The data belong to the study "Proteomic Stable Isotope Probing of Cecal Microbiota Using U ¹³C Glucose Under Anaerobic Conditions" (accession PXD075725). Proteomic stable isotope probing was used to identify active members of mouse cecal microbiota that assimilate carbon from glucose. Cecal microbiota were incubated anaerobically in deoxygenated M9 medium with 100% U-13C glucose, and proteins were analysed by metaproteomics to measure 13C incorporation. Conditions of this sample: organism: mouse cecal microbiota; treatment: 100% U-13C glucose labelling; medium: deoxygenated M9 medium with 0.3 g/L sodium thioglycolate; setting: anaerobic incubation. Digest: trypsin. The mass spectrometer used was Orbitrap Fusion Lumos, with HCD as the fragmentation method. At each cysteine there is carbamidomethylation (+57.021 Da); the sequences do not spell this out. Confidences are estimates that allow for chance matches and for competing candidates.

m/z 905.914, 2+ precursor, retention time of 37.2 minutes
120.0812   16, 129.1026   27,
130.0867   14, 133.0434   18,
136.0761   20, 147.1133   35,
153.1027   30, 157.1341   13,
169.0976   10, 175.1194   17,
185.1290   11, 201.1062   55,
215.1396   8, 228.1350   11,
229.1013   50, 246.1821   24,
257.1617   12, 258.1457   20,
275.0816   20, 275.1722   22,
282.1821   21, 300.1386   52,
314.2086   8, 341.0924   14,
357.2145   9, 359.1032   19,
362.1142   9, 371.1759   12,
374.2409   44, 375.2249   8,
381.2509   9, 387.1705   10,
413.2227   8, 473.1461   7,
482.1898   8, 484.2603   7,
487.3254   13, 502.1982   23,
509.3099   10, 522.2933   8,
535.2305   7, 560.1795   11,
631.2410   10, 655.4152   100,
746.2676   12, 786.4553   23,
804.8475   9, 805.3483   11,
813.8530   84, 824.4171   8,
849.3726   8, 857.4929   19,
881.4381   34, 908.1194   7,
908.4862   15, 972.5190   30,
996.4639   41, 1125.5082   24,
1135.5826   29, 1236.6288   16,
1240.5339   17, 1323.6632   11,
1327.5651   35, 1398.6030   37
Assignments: 120.08 immonium F, 129.10 y1-18, 130.09 y1-17, 147.11 y1, 157.13 a2, 185.13 b2, 246.18 y2, 282.18 b3, 300.14 APM internal, 357.21 y3-18, 371.18 APMA internal, 375.22 y3, 387.17 PMAS internal, 413.22 b4, 484.26 b5, 502.20 PMASD internal, 522.29 y4, 631.24 PMASDE internal, 804.85 y15-18(2+), 805.35 y15-18(2+)+i, 813.85 y15(2+), 824.42 y7, 849.37 y16(2+), 881.44 y8, 996.46 y9, 1125.51 y10, 1240.53 y11, 1327.57 y12, 1398.60 y13
Rank 1: IAPMASDEN(deam)GSNTFEVK
Estimated confidence: confident
Other possibilities: -
Modifications: deamidation on N9
Elemental formula: C76H119N19O30S
Monoisotopic mass: 1809.8091 Da
Share of listed intensity explained: 46%
Bonds covered: 14 of 16
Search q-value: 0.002
Precursor neutral mass: 1809.813 Da